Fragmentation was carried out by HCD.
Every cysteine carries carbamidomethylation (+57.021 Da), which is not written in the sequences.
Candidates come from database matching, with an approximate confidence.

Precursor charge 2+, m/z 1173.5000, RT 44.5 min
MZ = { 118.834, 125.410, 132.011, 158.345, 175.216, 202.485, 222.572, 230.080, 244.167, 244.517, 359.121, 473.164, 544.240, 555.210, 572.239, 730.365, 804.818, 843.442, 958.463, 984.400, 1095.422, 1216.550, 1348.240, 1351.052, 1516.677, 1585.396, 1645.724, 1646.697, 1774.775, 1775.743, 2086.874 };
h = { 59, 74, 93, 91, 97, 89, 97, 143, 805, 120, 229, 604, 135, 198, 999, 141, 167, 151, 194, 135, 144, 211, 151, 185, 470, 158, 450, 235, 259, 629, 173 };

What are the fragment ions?
244.17 is y2 +PK, 730.37 is y6, 843.44 is y7 +L, 958.46 is y8 +D, 1216.55 is y10 +EE, 1516.68 is y13 +GNE, 1645.72 is y14 +E, 1774.78 is y15 +E, 230.08 is b2 +ND, 359.12 is b3 +E, 473.16 is b4 +N, 572.24 is b5 +V, 555.21 is b5-NH3, 544.24 is a5

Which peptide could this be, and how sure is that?
  NDENVEEGNEEEDLEEDIPK [almost certain, 99%]

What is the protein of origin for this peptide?
Zinc finger protein DPF3 (DPF3, Q92784), residues 148 to 167.

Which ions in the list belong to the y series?
y2, y6, y7, y8, y10, y13, y14 and y15.

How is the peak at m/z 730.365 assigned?
The ion y6 accounts for m/z 730.365: the last 6 residues (EEDIPK), charge 1+.